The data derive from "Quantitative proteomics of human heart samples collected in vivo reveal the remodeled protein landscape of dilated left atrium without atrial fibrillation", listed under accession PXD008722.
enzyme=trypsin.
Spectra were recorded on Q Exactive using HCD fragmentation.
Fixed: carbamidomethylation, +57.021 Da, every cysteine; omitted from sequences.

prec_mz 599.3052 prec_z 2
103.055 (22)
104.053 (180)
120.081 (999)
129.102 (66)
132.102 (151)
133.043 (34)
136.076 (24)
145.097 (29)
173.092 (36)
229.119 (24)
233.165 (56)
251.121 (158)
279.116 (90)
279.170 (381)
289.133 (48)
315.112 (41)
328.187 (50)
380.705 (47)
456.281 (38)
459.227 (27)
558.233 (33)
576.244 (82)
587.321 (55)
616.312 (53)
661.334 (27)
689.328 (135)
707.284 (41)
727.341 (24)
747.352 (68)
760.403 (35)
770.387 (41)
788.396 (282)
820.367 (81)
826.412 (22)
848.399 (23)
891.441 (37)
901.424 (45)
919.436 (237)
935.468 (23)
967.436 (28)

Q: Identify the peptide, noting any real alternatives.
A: ATCKDLVMFI
Posterior probability: 99%
Could also be: n/a

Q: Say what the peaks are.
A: 104.053 -> immonium M | 120.081 -> immonium F | 132.102 -> y1 | 133.043 -> immonium C(cam) | 145.097 -> a2 | 173.092 -> b2 | 229.119 -> int(DL) | 251.121 -> int(MF-CO) | 279.116 -> int(MF) | 279.170 -> y2 | 289.133 -> int(CK) | 315.112 -> b3-H2O | 328.187 -> int(DLV) | 456.281 -> int(KDLV) | 459.227 -> int(DLVM) | 558.233 -> b5-H2O | 576.244 -> b5 | 661.334 -> a6 | 689.328 -> b6 | 760.403 -> a7 | 770.387 -> b7-H2O | 788.396 -> b7 | 891.441 -> a8 | 901.424 -> b8-H2O | 919.436 -> b8

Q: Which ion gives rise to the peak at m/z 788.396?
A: The peak at m/z 788.396 is assigned to b7, which represents the first 7 residues (ATCKDLV), charge 1+.

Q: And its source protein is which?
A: Adenylate kinase 2, mitochondrial (AK2, P54819), residues 230 to 239.